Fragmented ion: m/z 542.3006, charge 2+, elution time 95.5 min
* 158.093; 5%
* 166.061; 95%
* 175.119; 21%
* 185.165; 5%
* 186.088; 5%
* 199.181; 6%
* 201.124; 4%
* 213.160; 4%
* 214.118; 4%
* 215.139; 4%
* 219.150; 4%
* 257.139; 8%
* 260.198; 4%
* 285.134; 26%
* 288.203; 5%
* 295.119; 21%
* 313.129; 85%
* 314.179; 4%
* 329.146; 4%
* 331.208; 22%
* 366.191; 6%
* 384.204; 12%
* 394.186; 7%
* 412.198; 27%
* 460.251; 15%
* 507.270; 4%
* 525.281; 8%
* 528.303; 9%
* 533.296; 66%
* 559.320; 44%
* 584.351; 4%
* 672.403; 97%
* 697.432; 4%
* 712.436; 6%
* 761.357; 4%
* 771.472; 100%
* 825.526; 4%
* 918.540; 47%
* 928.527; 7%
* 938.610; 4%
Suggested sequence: [Formyl]-HFVIVEGVR (fairly confident)
Modifications: formylation on the N-terminus
Elemental formula: C50H78N14O13
Theoretical neutral mass: 1082.5873 Da
Intensity explained: 88%
Bond coverage: 7 of 8
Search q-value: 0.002
Protein's organism: Aquifex aeolicus
Measured neutral mass: 1082.587 Da
Peaks accounted for:
| m/z | ion |
|---|---|
| 158.093 | y1-NH3 |
| 166.061 | b1 |
| 175.119 | y1 |
| 185.165 | internal-VI-CO |
| 213.160 | internal-VI |
| 285.134 | a2 |
| 295.119 | b2-H2O |
| 313.129 | b2 |
| 314.179 | y3-NH3 |
| 331.208 | y3 |
| 384.204 | a3 |
| 394.186 | b3-H2O |
| 412.198 | b3 |
| 460.251 | y4 |
| 507.270 | b4-H2O |
| 525.281 | b4 |
| 533.296 | parent-H2O++ |
| 559.320 | y5 |
| 672.403 | y6 |
| 771.472 | y7 |
| 918.540 | y8 |

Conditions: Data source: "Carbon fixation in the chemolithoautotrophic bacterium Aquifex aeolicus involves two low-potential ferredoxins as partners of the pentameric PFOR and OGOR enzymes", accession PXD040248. The sample was taken from Aquifex aeolicus. Cells lysed, total soluble and membrane proteins solubilised in 5% SDS, trypsin digested on S-Trap micro columns; nano-LC C18 (EASY-spray) on Q Exactive Plus, top-10 data-dependent acquisition, Proteome Discoverer/Sequest search. Experimental condition: strain: VF5; material: cells; medium: SME mineral medium with thiosulfate under H2/CO2; time: late exponential phase; extract: total protein extract (5% SDS), S-Trap digestion. Cleavage enzyme: trypsin. The technique used to fragment the peptides was HCD.